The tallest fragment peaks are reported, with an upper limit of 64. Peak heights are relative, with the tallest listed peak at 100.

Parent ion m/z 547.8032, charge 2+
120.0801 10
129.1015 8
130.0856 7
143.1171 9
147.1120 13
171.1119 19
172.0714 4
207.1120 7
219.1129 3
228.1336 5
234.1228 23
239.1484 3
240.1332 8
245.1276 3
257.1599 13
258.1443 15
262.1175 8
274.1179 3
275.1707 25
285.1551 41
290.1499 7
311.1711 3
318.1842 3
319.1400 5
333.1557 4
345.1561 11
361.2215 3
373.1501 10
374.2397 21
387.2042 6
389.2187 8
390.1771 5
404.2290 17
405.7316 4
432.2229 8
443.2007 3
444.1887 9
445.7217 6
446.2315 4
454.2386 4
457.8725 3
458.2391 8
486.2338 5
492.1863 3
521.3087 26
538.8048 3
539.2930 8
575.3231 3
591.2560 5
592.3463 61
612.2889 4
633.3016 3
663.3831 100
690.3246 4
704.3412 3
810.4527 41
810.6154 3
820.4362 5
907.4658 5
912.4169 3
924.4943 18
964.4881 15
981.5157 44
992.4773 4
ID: LGNFAAFVQK [99%]
Mods: none
Calculated mass: 1093.5920 Da
Precursor error: -0.2 ppm
Measured neutral mass: 1093.592 Da
Termini: one end was not made by the enzyme
Order taken from the database: none
Fragment ions:
m/z 120.0801: imm(F)
m/z 129.1015: y1-H2O
m/z 130.0856: y1-NH3
m/z 143.1171: a2
m/z 147.1120: y1
m/z 171.1119: b2
m/z 172.0714: internal GN
m/z 219.1129: internal FA
m/z 228.1336: internal VQ
m/z 234.1228: internal NF-CO
m/z 257.1599: a3
m/z 258.1443: y2-NH3
m/z 262.1175: internal NF
m/z 275.1707: y2
m/z 285.1551: b3
m/z 290.1499: internal FAA
m/z 318.1842: internal AFV
m/z 319.1400: internal GNF
m/z 333.1557: internal NFA
m/z 374.2397: y3
m/z 389.2187: internal AAFV
m/z 390.1771: internal GNFA
m/z 404.2290: a4
m/z 405.7316: y7 2+
m/z 432.2229: b4
m/z 454.2386: y8-NH3 2+
m/z 486.2338: b5-NH3
m/z 521.3087: y4
m/z 539.2930: prec-NH3 2+
m/z 575.3231: y5-NH3
m/z 592.3463: y5
m/z 663.3831: y6
m/z 704.3412: b7-NH3
m/z 810.4527: y7
m/z 820.4362: b8
m/z 907.4658: y8-NH3
m/z 924.4943: y8
m/z 964.4881: y9-NH3
m/z 981.5157: y9

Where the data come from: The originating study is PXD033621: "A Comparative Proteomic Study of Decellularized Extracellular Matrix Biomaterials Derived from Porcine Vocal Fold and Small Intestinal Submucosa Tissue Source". Species: Sus scrofa. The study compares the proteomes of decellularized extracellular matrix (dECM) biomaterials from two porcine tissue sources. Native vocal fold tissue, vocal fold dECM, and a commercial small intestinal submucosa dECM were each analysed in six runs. Conditions of this sample: material: vocal fold; treatment: native (not decellularized). The sample was digested using trypsin. Acquisition was done on Orbitrap Fusion.